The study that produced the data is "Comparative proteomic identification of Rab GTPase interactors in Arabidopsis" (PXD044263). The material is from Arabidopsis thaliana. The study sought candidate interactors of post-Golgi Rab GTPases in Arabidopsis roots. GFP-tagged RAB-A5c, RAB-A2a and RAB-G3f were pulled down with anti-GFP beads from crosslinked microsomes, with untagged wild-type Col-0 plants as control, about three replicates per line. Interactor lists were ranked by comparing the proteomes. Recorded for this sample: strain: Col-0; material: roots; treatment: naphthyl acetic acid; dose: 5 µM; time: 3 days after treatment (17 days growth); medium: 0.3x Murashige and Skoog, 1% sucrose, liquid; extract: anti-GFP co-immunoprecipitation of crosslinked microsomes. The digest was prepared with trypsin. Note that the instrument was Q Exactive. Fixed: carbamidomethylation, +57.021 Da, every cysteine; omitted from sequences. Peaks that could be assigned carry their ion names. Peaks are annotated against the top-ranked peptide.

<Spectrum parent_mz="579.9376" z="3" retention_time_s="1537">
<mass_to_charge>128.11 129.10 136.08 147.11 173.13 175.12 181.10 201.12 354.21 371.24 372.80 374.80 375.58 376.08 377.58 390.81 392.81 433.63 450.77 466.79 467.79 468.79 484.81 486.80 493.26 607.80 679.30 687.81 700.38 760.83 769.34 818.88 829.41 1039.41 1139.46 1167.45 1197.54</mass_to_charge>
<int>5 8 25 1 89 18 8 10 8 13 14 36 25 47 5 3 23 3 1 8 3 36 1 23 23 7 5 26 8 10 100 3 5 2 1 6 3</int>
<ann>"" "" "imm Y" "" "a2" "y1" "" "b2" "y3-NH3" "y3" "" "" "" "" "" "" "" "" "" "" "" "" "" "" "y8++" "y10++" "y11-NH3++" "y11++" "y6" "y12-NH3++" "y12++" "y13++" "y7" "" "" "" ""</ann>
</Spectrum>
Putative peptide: TVYCNDRESNQPVR (99%)
Molecular formula: C70H112N24O26S; Calculated mass: 1736.7900 Da; Precursor mass error: +0.5 ppm; Share of listed intensity explained: 57%; Protein match: Phospholipid-transporting ATPase 3 (ALA3, Q9XIE6); Location: 37-50; Protein's organism: Arabidopsis thaliana; Order not shown by the fragments: N5-D6, S9-Q11, P12-V13